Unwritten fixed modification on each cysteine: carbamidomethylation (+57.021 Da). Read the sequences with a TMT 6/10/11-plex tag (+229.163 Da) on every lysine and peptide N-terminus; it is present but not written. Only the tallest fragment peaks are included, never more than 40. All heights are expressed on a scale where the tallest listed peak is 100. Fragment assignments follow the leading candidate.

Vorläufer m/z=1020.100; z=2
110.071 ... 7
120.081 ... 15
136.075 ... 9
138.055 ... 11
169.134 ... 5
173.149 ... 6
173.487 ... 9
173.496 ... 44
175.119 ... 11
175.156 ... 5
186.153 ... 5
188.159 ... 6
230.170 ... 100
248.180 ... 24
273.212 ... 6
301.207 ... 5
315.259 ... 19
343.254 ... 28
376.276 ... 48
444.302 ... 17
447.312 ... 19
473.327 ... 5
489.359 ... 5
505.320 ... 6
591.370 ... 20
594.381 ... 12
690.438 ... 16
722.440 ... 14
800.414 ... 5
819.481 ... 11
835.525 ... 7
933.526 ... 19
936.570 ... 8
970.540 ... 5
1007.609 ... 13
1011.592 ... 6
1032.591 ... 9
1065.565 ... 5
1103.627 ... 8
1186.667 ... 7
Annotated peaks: imm. F 120.081; intact tag 230.170; a1 315.259; b1 343.254; y1 376.276; b2 444.302; y2 447.312; b3 591.370; y3 594.381; b4 690.438; y4 722.440; b5 819.481; y5 835.525; b6 933.526; y6 936.570; y7 1007.609; precursor-NH3 2+ 1011.592; b7 1032.591; b8 1103.627; b9-H2O 1186.667
Peptide: ITFVENVATLQFAK
Reliability: 0.99
Alternative assignments: none found
PTMs: only the fixed ones
Elemental formula: C90[13C]8H157N19[15N]2O25
Calculated monoisotopic mass: 2038.1869 Da
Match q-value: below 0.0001
Observed mass: 2038.185 Da

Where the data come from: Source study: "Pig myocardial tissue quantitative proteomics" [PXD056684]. Species sampled: Sus scrofa domesticus. Protease used: trypsin. Recorded with HCD fragmentation (instrument: Orbitrap Fusion).